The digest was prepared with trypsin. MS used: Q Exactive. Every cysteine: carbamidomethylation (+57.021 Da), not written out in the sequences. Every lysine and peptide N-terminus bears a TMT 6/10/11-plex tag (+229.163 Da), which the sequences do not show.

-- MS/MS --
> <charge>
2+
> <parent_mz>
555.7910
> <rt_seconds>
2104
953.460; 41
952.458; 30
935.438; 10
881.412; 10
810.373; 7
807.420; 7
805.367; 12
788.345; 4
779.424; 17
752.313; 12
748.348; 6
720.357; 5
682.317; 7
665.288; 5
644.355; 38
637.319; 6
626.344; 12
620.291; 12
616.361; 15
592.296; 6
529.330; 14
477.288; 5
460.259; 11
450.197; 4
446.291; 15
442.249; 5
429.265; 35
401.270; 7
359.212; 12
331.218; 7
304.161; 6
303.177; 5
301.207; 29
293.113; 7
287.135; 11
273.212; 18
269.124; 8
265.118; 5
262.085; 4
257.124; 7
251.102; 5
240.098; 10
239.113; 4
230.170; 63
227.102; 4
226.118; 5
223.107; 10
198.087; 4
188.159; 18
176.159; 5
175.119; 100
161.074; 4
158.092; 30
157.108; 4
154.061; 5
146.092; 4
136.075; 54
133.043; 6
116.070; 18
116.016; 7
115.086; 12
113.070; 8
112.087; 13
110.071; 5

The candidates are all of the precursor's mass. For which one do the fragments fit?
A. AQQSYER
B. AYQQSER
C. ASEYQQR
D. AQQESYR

Which one? A, AQQSYER. Match counts for b and y ions: 8 for A, 5 for B, 4 for C and 5 for D.

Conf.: secure
Explained peaks: 175.119 = y1, 230.170 = cleaved tag, 136.075 = Y immonium, 644.355 = b4, 429.265 = b2, 158.092 = y1-NH3, 301.207 = b1, 273.212 = a1, 779.424 = a5, 616.361 = a4, 529.330 = a3, 112.087 = R-NH3 immonium, 626.344 = b4-H2O, 287.135 = y2-NH3, 223.107 = internal SY-CO, 293.113 = internal YE, 807.420 = b5, 401.270 = a2, 810.373 = y6, 682.317 = y5, 257.124 = internal QQ, 304.161 = y2, 251.102 = internal SY, 265.118 = internal YE-CO, 665.288 = y5-NH3, 450.197 = y3-NH3, 157.108 = y1-H2O